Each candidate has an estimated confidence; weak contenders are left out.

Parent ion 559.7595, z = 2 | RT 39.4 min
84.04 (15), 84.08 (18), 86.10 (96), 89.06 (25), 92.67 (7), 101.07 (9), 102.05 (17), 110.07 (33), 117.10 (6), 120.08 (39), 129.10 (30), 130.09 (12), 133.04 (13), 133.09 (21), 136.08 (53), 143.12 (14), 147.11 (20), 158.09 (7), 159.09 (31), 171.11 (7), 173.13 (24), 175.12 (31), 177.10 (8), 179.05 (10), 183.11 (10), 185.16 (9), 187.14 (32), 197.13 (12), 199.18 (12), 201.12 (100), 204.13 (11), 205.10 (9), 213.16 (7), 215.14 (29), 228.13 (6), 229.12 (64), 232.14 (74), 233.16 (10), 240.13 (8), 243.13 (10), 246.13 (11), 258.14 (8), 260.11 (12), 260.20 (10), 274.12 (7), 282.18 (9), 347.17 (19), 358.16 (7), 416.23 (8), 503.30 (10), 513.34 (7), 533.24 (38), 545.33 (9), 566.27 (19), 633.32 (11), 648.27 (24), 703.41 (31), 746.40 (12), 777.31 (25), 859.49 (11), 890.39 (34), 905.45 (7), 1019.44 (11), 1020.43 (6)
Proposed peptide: VELEDWN[Deamidated]GR
Estimated confidence: firm
Alternatives: none in contention
Mods: deamidation on N7
Precursor error: +0.4 ppm
Explained intensity: 49%
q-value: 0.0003
Protein: Fibrinogen gamma chain (FGG, P02679)
Protein positions: 274-282
Identified fragments: 175.12: y1, 232.14: y2, 347.17: y3, 533.24: y4, 648.27: y5, 777.31: y6, 890.39: y7, 1019.44: y8, 229.12: b2, 158.09: y1-NH3, 201.12: a2, 215.14: int EL-CO, 243.13: int EL, 358.16: int LED, 84.04: immonium E-H2O, 86.10: immonium L/I, 102.05: immonium E, 159.09: immonium W

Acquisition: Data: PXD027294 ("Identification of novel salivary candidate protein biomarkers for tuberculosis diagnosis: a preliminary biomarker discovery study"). The specimen is from Homo sapiens. Saliva from people presenting with symptoms suggestive of tuberculosis was profiled by label-free shotgun proteomics to find candidate diagnostic protein biomarkers. Eleven confirmed TB cases were age-matched with eleven patients with other respiratory diseases, and pooled TB and non-TB samples were also run. Sample conditions: material: saliva. The protease used was trypsin. Spectra were recorded on Q Exactive using HCD fragmentation.